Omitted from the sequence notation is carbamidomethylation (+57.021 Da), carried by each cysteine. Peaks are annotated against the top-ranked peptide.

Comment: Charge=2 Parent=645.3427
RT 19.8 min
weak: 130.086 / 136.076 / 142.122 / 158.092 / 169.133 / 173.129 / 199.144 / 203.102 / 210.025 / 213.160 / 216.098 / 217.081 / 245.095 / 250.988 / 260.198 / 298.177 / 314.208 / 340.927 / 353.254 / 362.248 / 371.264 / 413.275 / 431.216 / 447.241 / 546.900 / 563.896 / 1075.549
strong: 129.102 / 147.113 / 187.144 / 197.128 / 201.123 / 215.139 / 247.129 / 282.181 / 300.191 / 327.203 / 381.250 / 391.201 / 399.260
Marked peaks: y3 = 391.201, a2 = 187.144, y1 = 147.113, b2 = 215.139, y1-H2O = 129.102, b2-H2O = 197.128, y3-CH4SO = 327.203, y1-NH3 = 130.086, b4 = 431.216, y9 = 1075.549, b3-H2O = 298.177
Possible sequences:
1) ITTDINLQPM(+15.99)K (prob. 45%)
2) LTTDLNLQPM(+15.99)K (prob. 45%)
Neutral mass: 1288.671 Da

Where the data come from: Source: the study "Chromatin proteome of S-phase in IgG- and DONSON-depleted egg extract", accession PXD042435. In terms of species, the sample is from Xenopus laevis. Peptides were generated by digestion with trypsin. What were the spectra measured on? Orbitrap Fusion Lumos.